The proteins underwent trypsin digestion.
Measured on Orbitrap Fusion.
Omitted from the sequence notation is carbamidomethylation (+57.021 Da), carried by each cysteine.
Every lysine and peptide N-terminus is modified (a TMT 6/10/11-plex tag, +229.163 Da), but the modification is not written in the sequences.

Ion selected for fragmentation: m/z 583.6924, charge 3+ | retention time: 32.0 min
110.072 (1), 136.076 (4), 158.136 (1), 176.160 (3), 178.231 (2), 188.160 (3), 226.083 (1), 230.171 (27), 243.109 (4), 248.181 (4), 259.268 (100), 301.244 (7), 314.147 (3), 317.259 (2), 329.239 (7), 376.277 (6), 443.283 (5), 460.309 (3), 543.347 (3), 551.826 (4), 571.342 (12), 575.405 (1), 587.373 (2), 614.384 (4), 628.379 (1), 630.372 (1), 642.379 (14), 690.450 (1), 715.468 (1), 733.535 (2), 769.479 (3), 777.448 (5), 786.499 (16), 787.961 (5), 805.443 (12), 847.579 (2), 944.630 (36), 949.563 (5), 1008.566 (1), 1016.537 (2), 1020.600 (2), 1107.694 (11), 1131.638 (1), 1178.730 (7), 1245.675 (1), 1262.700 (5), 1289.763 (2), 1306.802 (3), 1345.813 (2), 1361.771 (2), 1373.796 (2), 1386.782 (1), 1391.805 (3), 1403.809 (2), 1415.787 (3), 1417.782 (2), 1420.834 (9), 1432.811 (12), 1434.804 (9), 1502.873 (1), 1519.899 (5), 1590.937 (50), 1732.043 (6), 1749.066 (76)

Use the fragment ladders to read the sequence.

The precursor has m/z 583.6924 and charge 3+, which gives a neutral mass of 1748.055 Da.

The y ions, taken from the C-terminus, build up from water plus a proton (19.018):
y1 376.277: +357.259 = K(+229.16)
y2 733.535: +357.258 = K(+229.16)
y3 847.579: +114.044 = N
y4 944.630: +97.051 = P
y5 1107.694: +163.064 = Y
y6 1178.730: +71.036 = A
y7 1306.802: +128.072 = Q
y8 1420.834: +114.032 = N
Last y -> MH+ (whole peptide): 328.23 = V with the terminal +229.16

Reading the b ions from the N-terminus, with a proton (1.007) as the start:
b1 329.239: +328.232 = V with the terminal +229.16
b2 443.283: +114.044 = N
b3 571.342: +128.059 = Q
b4 642.379: +71.037 = A
b5 805.443: +163.064 = Y
b7 1016.537: +211.094 = a gap, perhaps N + P
b8 1373.796: +357.259 = K(+229.16)
The gap from the last b ion to the whole peptide (MH+, less water) is 357.26, which corresponds to K(+229.16)

matched_peptide = VNQAYPNKK; calculated_mass = 1748.055 Da.

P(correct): 99%
Identified fragments: 376.277: y(1), 733.535: y(2), 847.579: y(3), 944.630: y(4), 1107.694: y(5), 1178.730: y(6), 1306.802: y(7), 1420.834: y(8), 329.239: b(1), 443.283: b(2), 571.342: b(3), 642.379: b(4), 805.443: b(5), 1016.537: b(7), 1373.796: b(8), 1289.763: y(7)-NH3, 1403.809: y(8)-NH3, 301.244: a(1), 543.347: a(3), 614.384: a(4), 777.448: a(5), 1749.066: precursor, 314.147: internal-NQA, 136.076: Y immonium, 230.171: intact tag